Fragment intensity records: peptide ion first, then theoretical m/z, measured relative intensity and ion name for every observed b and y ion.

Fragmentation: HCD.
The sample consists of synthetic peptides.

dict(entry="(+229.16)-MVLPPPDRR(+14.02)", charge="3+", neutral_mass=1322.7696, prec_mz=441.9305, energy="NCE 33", peak_list={173.121: (35, "y2++"), 189.135: (27, "y1+"), 279.161: (3, "y4++"), 327.688: (12, "y5++"), 345.236: (19, "y2+"), 361.211: (21, "b1+"), 376.214: (30, "y6++"), 432.756: (4, "y7++"), 460.279: (78, "b2+"), 482.290: (2, "y8++"), 557.315: (14, "y4+"), 568.328: (1, "b8++"), 573.363: (100, "b3+"), 654.368: (12, "y5+"), 751.421: (7, "y6+")})

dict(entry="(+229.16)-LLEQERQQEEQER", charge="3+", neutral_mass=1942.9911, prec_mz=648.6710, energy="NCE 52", peak_list={175.119: (100, "y1+"), 304.162: (9, "y2+"), 343.254: (90, "b1+"), 432.220: (15, "y3+"), 456.338: (53, "b2+"), 499.795: (6, "b6++"), 561.263: (11, "y4+"), 563.825: (2, "b7++"), 585.381: (40, "b3+"), 627.854: (2, "b8++"), 690.305: (7, "y5+"), 713.440: (11, "b4+"), 818.364: (3, "y6+"), 842.482: (8, "b5+"), 946.422: (4, "y7+")})

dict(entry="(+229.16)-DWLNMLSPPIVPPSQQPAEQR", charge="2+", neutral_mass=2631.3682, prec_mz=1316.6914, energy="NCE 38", peak_list={175.119: (11, "y1+"), 303.178: (24, "y2+"), 345.197: (72, "b1+"), 531.276: (60, "b2+"), 569.286: (8, "y10++"), 600.310: (26, "y5+"), 644.361: (53, "b3+"), 728.369: (4, "y6+"), 758.403: (100, "b4+"), 889.444: (87, "b5+"), 943.459: (5, "y8+"), 1002.528: (59, "b6+"), 1040.512: (8, "y9+"), 1089.560: (60, "b7+"), 1137.565: (90, "y10+"), 1186.613: (4, "b8+"), 1236.633: (8, "y11+"), 1446.770: (8, "y13+"), 1543.823: (33, "y14+"), 1630.855: (11, "y15+")})

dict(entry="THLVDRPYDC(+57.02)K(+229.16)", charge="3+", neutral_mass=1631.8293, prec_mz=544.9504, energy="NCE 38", peak_list={239.114: (46, "b2+"), 352.198: (9, "b3+"), 376.276: (3, "y1+"), 456.228: (4, "y5++"), 534.279: (18, "y6++"), 536.306: (19, "y2+"), 591.792: (10, "y7++"), 641.327: (53, "y8++"), 651.333: (5, "y3+"), 697.869: (100, "y9++"), 766.398: (2, "y10++"), 814.397: (1, "y4+"), 911.449: (10, "y5+")})

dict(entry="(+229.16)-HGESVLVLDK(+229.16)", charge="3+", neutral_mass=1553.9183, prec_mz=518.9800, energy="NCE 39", peak_list={212.629: (2, "b2++"), 277.150: (16, "b3++"), 320.666: (41, "b4++"), 367.229: (13, "b1+"), 370.200: (19, "b5++"), 376.276: (79, "y1+"), 424.251: (5, "b2+"), 426.742: (7, "b6++"), 491.303: (100, "y2+"), 553.293: (22, "b3+"), 604.387: (100, "y3+"), 640.325: (62, "b4+"), 703.455: (37, "y4+"), 739.394: (84, "b5+"), 816.539: (9, "y5+"), 852.478: (44, "b6+"), 951.546: (8, "b7+")})

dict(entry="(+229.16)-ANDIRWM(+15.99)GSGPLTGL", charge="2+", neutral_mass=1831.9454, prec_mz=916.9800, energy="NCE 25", peak_list={290.171: (5, "y3+"), 301.207: (8, "b1+"), 415.250: (4, "b2+"), 500.308: (7, "y5+"), 530.277: (100, "b3+"), 557.329: (5, "y6+"), 566.792: (3, "b7++"), 638.819: (4, "b9++"), 643.361: (6, "b4+"), 644.361: (2, "y7+"), 667.330: (6, "b10++"), 701.383: (4, "y8+"), 715.856: (4, "b11++"), 772.398: (35, "b12++"), 799.462: (5, "b5+"), 822.922: (51, "b13++"), 851.433: (19, "b14++"), 985.542: (3, "b6+"), 1034.498: (2, "y10+"), 1132.577: (4, "b7+"), 1190.599: (4, "y11+"), 1276.631: (2, "b9+"), 1303.683: (36, "y12+"), 1333.652: (2, "b10+"), 1532.753: (3, "y14+")})

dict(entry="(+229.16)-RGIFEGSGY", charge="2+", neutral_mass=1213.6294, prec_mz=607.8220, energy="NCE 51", peak_list={182.081: (100, "y1+"), 239.103: (26, "y2+"), 352.226: (7, "b4++"), 386.271: (16, "b1+"), 416.748: (16, "b5++"), 443.293: (17, "b2+"), 445.258: (6, "b6++"), 556.377: (14, "b3+"), 703.445: (6, "b4+"), 832.488: (7, "b5+")})

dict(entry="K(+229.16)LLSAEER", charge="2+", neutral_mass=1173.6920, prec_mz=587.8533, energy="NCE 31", peak_list={175.119: (60, "y1+"), 304.162: (100, "y2+"), 336.236: (2, "b4++"), 436.276: (4, "b6++"), 471.349: (15, "b2+"), 584.433: (21, "b3+"), 591.273: (4, "y5+"), 671.465: (11, "b4+"), 704.357: (6, "y6+"), 742.502: (19, "b5+"), 817.441: (3, "y7+"), 871.545: (90, "b6+"), 1000.588: (44, "b7+")})

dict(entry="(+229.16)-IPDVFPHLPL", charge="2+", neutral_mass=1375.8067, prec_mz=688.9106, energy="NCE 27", peak_list={229.155: (18, "y2+"), 342.239: (4, "y3+"), 343.254: (4, "b1+"), 517.787: (6, "y9++"), 518.295: (97, "b7++"), 555.334: (5, "b3+"), 574.837: (100, "b8++"), 576.350: (4, "y5+"), 623.363: (2, "b9++"), 654.402: (2, "b4+"), 801.471: (14, "b5+"), 822.487: (1, "y7+"), 1034.567: (2, "y9+"), 1035.583: (5, "b7+"), 1148.667: (10, "b8+")})

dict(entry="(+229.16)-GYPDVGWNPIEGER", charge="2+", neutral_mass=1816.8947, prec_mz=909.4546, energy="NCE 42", peak_list={175.119: (52, "y1+"), 287.192: (100, "b1+"), 304.162: (4, "y2+"), 361.183: (51, "y3+"), 450.255: (52, "b2+"), 490.226: (8, "y4+"), 547.308: (2, "b3+"), 603.310: (1, "y5+"), 662.335: (56, "b4+"), 700.362: (18, "y6+"), 761.403: (9, "b5+"), 766.362: (2, "y13++"), 814.405: (5, "y7+"), 818.425: (19, "b6+"), 1000.485: (3, "y8+"), 1004.504: (4, "b7+"), 1057.506: (7, "y9+"), 1118.547: (7, "b8+"), 1156.575: (18, "y10+"), 1271.601: (1, "y11+"), 1368.654: (7, "y12+")})

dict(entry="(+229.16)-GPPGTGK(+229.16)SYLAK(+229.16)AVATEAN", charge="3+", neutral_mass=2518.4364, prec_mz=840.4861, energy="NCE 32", peak_list={133.061: (32, "y1+"), 204.098: (24, "y2+"), 287.192: (100, "b1+"), 333.140: (4, "y3+"), 384.244: (20, "b2+"), 434.188: (8, "y4+"), 505.225: (8, "y5+"), 527.326: (48, "b7++"), 538.319: (4, "b4+"), 570.843: (32, "b8++"), 652.374: (52, "b9++"), 708.916: (56, "b10++"), 744.435: (32, "b11++"), 923.064: (16, "b12++"), 941.046: (4, "y14++"), 958.582: (16, "b13++"), 1008.116: (24, "b14++"), 1032.589: (8, "y8+"), 1043.635: (16, "b15++"), 1068.607: (8, "y17++"), 1094.159: (4, "b16++"), 1103.626: (12, "y9+"), 1117.133: (28, "y18++"), 1158.680: (8, "b17++")})

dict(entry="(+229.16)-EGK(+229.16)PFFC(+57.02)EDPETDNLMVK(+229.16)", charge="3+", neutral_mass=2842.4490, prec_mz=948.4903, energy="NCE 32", peak_list={359.213: (6, "b1+"), 376.276: (33, "y1+"), 387.250: (6, "b3++"), 475.344: (17, "y2+"), 582.845: (6, "b6++"), 606.385: (17, "y3+"), 662.860: (11, "b7++"), 719.469: (6, "y4+"), 727.381: (11, "b8++"), 773.492: (6, "b3+"), 784.895: (100, "b9++"), 833.512: (11, "y5+"), 897.942: (11, "b11++"), 1005.980: (11, "b13++"), 1049.586: (6, "y7+"), 1063.001: (11, "b14++"), 1119.543: (11, "b15++"), 1275.682: (28, "y9+"), 1568.782: (6, "b9+")})

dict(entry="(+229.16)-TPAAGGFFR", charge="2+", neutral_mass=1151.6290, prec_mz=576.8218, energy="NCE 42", peak_list={175.119: (78, "y1+"), 322.187: (8, "y2+"), 331.218: (100, "b1+"), 411.716: (3, "y8++"), 469.256: (3, "y3+"), 499.308: (20, "b3+"), 526.277: (5, "y4+"), 570.345: (12, "b4+"), 583.299: (11, "y5+"), 627.366: (10, "b5+"), 654.336: (14, "y6+"), 684.388: (48, "b6+"), 725.373: (14, "y7+"), 822.426: (91, "y8+"), 831.456: (17, "b7+")})

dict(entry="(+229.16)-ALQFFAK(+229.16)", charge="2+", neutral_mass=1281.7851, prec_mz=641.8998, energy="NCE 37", peak_list={301.207: (100, "b1+"), 376.276: (54, "y1+"), 414.291: (68, "b2+"), 447.313: (48, "y2+"), 542.350: (86, "b3+"), 594.381: (56, "y3+"), 689.418: (48, "b4+"), 741.450: (54, "y4+"), 836.487: (32, "b5+"), 869.508: (31, "y5+"), 907.524: (23, "b6+"), 982.592: (35, "y6+")})